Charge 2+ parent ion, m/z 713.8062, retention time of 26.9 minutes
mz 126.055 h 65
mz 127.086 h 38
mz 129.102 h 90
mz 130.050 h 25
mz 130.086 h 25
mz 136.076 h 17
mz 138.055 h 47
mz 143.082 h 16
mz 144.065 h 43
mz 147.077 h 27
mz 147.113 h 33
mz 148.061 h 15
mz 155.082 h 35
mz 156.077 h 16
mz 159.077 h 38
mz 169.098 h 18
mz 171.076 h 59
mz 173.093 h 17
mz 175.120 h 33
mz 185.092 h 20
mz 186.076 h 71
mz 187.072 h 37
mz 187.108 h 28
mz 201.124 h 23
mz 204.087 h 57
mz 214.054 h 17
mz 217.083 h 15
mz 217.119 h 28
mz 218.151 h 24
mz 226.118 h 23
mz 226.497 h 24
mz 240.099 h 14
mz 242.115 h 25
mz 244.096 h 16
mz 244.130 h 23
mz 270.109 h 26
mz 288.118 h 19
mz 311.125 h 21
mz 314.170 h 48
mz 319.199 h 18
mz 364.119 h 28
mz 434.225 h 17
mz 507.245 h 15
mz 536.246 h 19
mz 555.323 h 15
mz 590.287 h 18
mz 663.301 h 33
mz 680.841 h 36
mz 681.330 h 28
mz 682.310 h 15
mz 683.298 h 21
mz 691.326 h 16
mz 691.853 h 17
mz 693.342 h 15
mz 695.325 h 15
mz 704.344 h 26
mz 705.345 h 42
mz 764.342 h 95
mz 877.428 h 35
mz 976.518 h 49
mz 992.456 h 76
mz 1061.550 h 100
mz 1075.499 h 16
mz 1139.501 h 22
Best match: DATM(+15.99)DLTNDDTAK
Chance of being right: 0.99
Next best: none close
Modified residues: oxidation on M4
Calculated monoisotopic mass: 1425.5930 Da
Precursor error: +3.4 ppm
Share of listed intensity explained: 33%
Neutral mass: 1425.598 Da
Order taken from the database: D1-A2, N8-D9
What each peak is:
- 764.342: y7
- 129.102: y1-H2O
- 992.456: y9
- 159.077: a2
- 187.072: b2
- 877.428: y8
- 663.301: y6
- 147.113: y1
- 364.119: internal TM(+15.99)D
- 270.109: b3-H2O
- 130.086: y1-NH3
- 218.151: y2
- 201.124: y2-NH3
- 1139.501: y10
- 288.118: b3
- 319.199: y3
- 434.225: y4
- 1075.499: y10-CH4SO

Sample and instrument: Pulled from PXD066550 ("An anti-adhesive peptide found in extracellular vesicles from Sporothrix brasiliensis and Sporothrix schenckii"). Sample source (organism): Sporothrix sp. The protease used was trypsin. Which instrument and fragmentation? Orbitrap Exploris 480 and HCD.